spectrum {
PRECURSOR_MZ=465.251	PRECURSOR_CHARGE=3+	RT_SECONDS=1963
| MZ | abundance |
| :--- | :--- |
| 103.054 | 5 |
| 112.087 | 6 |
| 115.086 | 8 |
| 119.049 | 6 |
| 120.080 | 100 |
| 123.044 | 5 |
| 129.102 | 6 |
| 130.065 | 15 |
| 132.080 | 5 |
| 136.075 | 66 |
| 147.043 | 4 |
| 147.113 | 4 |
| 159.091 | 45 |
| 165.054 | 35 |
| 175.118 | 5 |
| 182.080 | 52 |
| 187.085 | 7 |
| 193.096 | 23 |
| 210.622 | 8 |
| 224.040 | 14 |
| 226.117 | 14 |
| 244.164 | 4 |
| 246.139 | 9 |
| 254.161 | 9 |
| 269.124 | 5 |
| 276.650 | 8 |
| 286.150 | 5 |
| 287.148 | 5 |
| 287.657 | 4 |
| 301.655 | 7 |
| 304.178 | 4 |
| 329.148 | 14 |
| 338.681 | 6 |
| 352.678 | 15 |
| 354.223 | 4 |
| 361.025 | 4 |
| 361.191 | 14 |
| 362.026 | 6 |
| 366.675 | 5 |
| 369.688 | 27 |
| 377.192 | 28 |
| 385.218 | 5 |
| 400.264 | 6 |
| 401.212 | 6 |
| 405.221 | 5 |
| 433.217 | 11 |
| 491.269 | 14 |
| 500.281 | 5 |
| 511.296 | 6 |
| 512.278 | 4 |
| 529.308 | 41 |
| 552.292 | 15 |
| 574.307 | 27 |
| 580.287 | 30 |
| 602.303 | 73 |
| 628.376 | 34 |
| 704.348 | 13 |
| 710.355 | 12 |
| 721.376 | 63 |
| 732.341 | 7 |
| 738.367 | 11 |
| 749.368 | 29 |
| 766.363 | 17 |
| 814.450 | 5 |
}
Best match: FREFWVERPK
Assignment confidence: very high, 99%
Mods: none
Calculated mass: 1392.7303 Da
Intensity explained: 35%
Backbone bonds with an ion: 8 of 9
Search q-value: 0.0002
Observed mass: 1392.731 Da
Fragment matches: imm. R-NH3 at 112.087, imm. F at 120.080, y1-H2O at 129.102, y1 at 147.113, imm. W at 159.091, y2 at 244.164, b2-NH3 at 287.148, b2 at 304.178, int. VER at 385.218, y3 at 400.264, a3 at 405.221, b3 at 433.217, y4-H2O at 511.296, y4-NH3 at 512.278, y4 at 529.308, a4 at 552.292, b4 at 580.287, y5 at 628.376, a5 at 738.367, b5 at 766.363, y6 at 814.450

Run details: Digest: trypsin. Acquisition instrument: Q Exactive HF.